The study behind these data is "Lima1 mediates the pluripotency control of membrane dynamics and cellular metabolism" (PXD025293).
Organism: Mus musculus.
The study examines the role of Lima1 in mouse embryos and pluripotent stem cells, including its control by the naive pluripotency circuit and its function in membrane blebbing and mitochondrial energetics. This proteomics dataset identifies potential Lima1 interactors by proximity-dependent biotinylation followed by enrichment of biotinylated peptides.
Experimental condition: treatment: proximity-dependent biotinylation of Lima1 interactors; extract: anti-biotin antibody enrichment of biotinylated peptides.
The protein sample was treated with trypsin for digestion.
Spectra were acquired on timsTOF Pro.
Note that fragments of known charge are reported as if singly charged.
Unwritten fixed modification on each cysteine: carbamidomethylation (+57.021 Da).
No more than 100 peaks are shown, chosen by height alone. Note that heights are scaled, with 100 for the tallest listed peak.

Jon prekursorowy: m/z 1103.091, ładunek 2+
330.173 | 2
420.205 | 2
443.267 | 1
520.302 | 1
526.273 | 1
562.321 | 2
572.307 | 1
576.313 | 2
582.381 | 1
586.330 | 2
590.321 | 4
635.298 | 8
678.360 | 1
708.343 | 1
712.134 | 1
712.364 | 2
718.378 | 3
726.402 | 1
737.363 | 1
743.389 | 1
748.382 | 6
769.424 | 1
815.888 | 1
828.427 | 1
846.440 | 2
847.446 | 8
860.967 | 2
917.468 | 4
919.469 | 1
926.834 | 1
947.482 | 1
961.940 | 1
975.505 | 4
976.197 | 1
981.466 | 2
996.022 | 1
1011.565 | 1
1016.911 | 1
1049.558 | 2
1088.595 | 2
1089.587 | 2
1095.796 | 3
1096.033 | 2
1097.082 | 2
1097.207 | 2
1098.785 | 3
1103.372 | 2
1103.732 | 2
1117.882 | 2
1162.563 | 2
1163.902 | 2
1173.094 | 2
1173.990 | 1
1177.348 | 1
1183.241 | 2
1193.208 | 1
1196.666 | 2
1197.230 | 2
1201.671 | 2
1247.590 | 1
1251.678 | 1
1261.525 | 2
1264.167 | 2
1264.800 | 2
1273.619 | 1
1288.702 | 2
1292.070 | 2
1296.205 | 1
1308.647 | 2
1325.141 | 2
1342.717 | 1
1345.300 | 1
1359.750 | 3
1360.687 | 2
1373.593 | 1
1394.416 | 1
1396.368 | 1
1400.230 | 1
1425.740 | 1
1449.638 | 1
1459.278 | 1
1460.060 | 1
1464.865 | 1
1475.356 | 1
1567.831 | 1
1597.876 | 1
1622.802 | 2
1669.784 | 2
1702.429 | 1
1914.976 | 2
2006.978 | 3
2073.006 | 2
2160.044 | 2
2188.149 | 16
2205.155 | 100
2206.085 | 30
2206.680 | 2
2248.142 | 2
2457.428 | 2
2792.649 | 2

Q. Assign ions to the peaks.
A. 420.205 y4, 635.298 y6 +NT, 748.382 y7 +L, 847.446 y8 +V, 975.505 y9 +Q, 1088.595 y10 +L, 1201.671 y11 +I, 1288.702 y12 +S, 1359.750 y13 +A, 590.321 b5, 718.378 b6 +Q, 846.440 b7 +Q, 917.468 b8 +A, 1342.717 y13-NH3, 1597.876 y15-H2O, 443.267 b4-H2O, 572.307 b5-H2O, 828.427 b7-H2O, 562.321 a5

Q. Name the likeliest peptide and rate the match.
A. LFSLEQQASILQVLNTASDK - almost certain

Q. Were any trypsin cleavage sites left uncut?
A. Missed cleavages: none.

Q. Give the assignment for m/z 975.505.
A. The signal at m/z 975.505 corresponds to y9, namely the last 9 residues (QVLNTASDK), charge 1+.

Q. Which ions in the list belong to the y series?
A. y4, y6, y7, y8, y9, y10, y11, y12 and y13.